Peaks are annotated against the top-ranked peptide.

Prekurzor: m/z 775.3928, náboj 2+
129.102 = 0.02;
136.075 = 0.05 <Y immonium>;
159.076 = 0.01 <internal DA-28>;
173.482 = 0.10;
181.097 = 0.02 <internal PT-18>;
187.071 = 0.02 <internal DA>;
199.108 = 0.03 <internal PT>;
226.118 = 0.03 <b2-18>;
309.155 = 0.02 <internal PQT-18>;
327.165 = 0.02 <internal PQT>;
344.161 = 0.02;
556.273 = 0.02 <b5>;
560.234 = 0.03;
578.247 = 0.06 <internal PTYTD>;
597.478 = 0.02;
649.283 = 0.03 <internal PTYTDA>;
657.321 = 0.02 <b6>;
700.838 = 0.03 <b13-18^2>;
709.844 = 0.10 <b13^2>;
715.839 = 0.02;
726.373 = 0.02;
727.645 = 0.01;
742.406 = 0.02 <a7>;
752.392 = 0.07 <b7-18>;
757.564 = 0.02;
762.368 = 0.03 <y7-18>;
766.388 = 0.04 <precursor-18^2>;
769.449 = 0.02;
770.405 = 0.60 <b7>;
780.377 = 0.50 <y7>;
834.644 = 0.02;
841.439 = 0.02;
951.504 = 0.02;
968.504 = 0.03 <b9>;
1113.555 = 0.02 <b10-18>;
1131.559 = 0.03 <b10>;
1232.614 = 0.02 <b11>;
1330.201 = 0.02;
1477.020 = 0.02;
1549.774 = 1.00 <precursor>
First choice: KDSPQTIPTYTDAL
Probability correct: 99%
Other contenders: none
PTMs: none | Formula: C68H108N16O25 | Calculated monoisotopic mass: 1548.7672 Da | Precursor error: +2.5 ppm | Explained intensity: 89% | Cleavages seen: 7 of 13 | Protein match: Caspase-14 (CASP14, P31944) | Location: 153-166

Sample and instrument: This one is from Homo sapiens. Sample conditions: run type: fraction series; strain: SK-N-MC expressing HLA-A*02:01; material: cells; health: Ewing sarcoma; treatment: untreated; extract: HLA class I peptides (bb7.2 immunoprecipitation); fraction: 6. Which protease was used? None; the peptides were measured undigested. Tandem mass spectra were obtained on Orbitrap Fusion.